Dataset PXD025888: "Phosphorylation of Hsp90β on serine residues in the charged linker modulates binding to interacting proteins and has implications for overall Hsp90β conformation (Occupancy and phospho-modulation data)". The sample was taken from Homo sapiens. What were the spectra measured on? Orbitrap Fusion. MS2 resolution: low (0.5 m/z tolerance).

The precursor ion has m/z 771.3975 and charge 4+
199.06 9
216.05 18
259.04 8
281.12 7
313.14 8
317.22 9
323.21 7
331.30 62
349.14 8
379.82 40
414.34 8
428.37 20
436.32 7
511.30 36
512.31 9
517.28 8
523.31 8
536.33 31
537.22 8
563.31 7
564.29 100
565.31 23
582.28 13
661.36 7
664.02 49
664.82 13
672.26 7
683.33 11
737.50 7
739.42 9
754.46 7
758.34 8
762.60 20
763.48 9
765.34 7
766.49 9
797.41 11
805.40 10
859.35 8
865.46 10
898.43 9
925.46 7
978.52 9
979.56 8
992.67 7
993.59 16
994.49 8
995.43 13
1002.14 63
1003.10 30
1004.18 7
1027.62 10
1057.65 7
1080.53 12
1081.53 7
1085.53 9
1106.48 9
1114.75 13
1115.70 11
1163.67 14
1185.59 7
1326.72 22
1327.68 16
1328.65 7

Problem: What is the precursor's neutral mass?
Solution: 3081.561 Da, which is the difference m/z − 1.00728 multiplied by 4.

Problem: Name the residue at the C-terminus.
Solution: Lysine, written K.

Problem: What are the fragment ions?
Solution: 313.14 is y3 +ASK(+8), 414.34 is y4 +T, 511.30 is y5 +P, 582.28 is y6 +A, 683.33 is y7 +T, 797.41 is y8 +N, 898.43 is y9 +T, 1185.59 is y12 +SSL, 1002.14 is y21 2+, 1114.75 is y23 2+ +PQ, 281.12 is b2 +NR(+10), 564.29 is b5 +PSV, 661.36 is b6 +P, 331.30 is b6 2+, 379.82 is b7 2+ +P, 428.37 is b8 2+ +P, 1080.53 is b10 +PQ, 1027.62 is b21-H2O 2+, 536.33 is a5, 512.31 is y5 iso1

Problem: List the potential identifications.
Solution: NR(+10)PSVPPPPQPPGVHSAGDSSLTNTAPTASK(+8)
Certainty: high